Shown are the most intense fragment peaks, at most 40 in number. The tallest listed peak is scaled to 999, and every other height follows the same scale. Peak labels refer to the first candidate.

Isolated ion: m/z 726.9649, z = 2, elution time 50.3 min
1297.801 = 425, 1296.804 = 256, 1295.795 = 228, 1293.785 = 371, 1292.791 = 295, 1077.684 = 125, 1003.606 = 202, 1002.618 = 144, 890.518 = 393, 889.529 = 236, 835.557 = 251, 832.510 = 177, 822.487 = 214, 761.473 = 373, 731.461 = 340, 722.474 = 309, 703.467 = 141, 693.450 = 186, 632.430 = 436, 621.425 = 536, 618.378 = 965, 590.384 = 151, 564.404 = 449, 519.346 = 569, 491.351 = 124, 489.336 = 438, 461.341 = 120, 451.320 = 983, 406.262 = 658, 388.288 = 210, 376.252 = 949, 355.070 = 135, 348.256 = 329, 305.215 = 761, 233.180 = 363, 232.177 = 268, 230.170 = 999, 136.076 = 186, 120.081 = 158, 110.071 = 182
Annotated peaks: 451.320 -> y1 +K[TMTpro]; 564.404 -> y2 +L; 621.425 -> y3 +G; 722.474 -> y4 +T; 835.557 -> y5 +L; 1077.684 -> y7 +LE; 376.252 -> b1 +[TMTpro]-A; 489.336 -> b2 +L; 618.378 -> b3 +E; 731.461 -> b4 +L; 832.510 -> b5 +T; 889.529 -> b6 +G; 1002.618 -> b7 +L; 348.256 -> a1; 461.341 -> a2; 590.384 -> a3; 703.467 -> a4; 305.215 -> whole tag
Proposed peptides:
  [TMTpro]-ALELTGLK[TMTpro]	very high, 99%
Mods: a TMTpro tag on the N-terminus and a TMTpro tag on K8; Formula: C54[13C]14H119N11[15N]4O18; Theoretical neutral mass: 1451.9209 Da; Precursor mass error: -3.9 ppm; Share of listed intensity explained: 51%; Backbone bonds with an ion: 7 of 7; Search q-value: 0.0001; Neutral mass: 1451.915 Da; Order taken from the database: none

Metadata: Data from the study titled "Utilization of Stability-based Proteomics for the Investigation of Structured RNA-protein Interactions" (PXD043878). The sample material stems from Homo sapiens. Sample conditions: strain: LNCaP; material: nuclear lysate. Digested with trypsin. Peptides were fragmented with HCD and the spectra were recorded on Orbitrap Exploris 480.